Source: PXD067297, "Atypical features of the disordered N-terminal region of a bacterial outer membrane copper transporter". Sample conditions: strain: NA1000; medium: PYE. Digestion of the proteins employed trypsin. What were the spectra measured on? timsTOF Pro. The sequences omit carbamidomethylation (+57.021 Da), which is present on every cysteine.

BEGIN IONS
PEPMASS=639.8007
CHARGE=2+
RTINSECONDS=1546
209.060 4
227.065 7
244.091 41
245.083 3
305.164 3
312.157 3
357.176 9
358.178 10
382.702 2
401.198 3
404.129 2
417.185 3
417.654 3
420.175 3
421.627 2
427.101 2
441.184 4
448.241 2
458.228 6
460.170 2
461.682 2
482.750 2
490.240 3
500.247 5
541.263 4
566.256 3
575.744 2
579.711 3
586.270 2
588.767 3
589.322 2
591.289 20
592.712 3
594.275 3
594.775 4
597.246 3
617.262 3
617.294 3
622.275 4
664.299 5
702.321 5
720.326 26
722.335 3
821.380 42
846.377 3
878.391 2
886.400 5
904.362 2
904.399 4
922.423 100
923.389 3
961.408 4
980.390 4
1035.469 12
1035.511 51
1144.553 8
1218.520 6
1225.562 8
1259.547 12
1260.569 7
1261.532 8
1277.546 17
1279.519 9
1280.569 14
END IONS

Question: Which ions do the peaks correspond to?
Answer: y7 (922.423); y8 (1035.511); y6 (821.380); b2 (244.091); y5 (720.326); y4 (591.289); b3 (357.176); b2-NH3 (227.065); b4 (458.228); y5-H2O (702.321); b5-H2O (541.263); y3 (490.240)

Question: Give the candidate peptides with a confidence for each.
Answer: {"DQITTETWER": "near certain, 99%"}

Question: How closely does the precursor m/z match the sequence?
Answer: Error -1.5 ppm vs. calculated m/z 639.8017.

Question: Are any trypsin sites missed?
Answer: None present.

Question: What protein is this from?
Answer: AlphaE superfamily protein (CCNA_01673, A0A0H3C9Z8), residues 96 to 105.